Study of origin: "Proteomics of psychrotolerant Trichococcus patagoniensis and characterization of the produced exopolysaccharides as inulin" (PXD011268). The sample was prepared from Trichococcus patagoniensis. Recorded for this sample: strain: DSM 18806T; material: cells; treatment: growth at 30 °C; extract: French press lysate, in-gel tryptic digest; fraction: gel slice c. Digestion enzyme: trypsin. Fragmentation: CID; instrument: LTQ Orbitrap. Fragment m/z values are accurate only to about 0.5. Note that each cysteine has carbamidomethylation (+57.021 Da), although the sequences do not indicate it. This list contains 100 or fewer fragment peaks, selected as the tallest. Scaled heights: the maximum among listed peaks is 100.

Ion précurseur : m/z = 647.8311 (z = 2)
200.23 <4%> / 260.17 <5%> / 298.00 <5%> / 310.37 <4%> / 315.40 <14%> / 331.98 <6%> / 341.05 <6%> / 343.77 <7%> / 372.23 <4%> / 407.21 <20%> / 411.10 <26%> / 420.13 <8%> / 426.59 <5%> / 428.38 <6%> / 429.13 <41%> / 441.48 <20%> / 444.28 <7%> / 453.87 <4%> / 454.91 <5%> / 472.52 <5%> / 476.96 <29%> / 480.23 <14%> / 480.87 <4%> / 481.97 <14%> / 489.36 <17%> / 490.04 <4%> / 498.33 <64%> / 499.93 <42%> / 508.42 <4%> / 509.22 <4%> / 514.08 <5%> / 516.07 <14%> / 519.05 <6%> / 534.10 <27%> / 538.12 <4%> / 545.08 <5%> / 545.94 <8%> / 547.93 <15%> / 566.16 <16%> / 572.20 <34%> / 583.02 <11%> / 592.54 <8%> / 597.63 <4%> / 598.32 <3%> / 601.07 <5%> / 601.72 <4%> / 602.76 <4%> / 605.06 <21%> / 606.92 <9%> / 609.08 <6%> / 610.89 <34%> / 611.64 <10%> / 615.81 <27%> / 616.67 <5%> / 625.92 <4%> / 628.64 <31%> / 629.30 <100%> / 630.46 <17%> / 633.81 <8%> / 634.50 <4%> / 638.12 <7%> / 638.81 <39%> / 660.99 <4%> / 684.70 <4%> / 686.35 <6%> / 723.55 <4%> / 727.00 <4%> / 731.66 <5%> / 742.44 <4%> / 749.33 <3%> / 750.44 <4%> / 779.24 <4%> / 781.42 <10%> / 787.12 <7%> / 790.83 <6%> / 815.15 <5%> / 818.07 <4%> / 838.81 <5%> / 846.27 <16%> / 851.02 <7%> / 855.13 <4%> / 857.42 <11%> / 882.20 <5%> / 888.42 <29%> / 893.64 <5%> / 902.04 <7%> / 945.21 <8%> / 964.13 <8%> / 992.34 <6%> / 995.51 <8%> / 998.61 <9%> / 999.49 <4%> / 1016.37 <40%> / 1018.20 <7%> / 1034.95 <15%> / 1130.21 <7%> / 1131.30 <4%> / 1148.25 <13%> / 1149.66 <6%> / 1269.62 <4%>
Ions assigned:
  260.17 y2
  444.28 y4
  572.20 y5
  686.35 y6
  888.42 y8
  1016.37 y9
  407.21 b3
  609.08 b5
  964.13 b8
  1148.25 b10
  499.93 y9-H2O^2+
  490.04 b4-H2O
  480.23 a4
  638.81 p-H2O^2+
Top candidate: M(ox)MQTTNQIALK (more likely than not, 70%); alternatively MM(ox)QTTNQIALK (less likely, 30%)
These differ only in where the modification sits.
Source protein: Aspartate carbamoyltransferase (pyrB, A0A2T5IL26)
Organism: Trichococcus patagoniensis
Measured neutral mass: 1293.648 Da